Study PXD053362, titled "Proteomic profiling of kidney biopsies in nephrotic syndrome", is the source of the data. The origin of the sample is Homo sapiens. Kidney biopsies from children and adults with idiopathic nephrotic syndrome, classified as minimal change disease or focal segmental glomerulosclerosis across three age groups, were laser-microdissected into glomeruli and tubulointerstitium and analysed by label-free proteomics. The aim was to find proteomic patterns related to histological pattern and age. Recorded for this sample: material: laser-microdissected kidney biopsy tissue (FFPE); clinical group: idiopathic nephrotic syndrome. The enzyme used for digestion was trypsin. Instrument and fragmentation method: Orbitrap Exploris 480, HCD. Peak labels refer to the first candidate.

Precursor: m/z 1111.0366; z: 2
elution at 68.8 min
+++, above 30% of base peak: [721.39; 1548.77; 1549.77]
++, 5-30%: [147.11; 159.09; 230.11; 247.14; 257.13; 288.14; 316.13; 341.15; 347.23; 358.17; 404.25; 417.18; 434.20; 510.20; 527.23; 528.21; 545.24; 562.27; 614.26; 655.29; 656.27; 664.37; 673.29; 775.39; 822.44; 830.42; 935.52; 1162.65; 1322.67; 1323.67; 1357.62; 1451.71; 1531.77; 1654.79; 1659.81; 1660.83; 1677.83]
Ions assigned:
ion	m/z
y_1	147.11
y_3	347.23
y_4	404.25
y_6	664.37
y_7	721.39
y_8	822.44
y_9	935.52
y_12	1162.65
y_13	1322.67
y_14	1451.71
y_15	1548.77
b_2	316.13
b_3	417.18
b_4	545.24
b_5	673.29
y_16-17	1659.81
b_4-18	527.23
b_4-17	528.21
b_5-18	655.29
b_5-17	656.27
a_2	288.14
internal-TQ	230.11
internal-QQ	257.13
internal-TQQ	358.17
internal-PEC[Carbamidomethyl]GGI	614.26
imm. W	159.09
y_13 iso1	1323.67
y_15 iso1	1549.77
Likeliest peptide: WETQQPEC[Carbamidomethyl]GGILTGPYGSIK (0.99)
Molecular formula: C98H149N25O32S | Monoisotopic mass: 2220.0521 Da | Mass error: +2.9 ppm | Share of listed intensity explained: 83% | Bonds covered: 14 of 19 | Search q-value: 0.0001 | Protein's organism: Homo sapiens | Observed mass: 2220.059 Da | Residues the ladder does not order: W1-E2, G9-I11, P15-Y16, S18-I19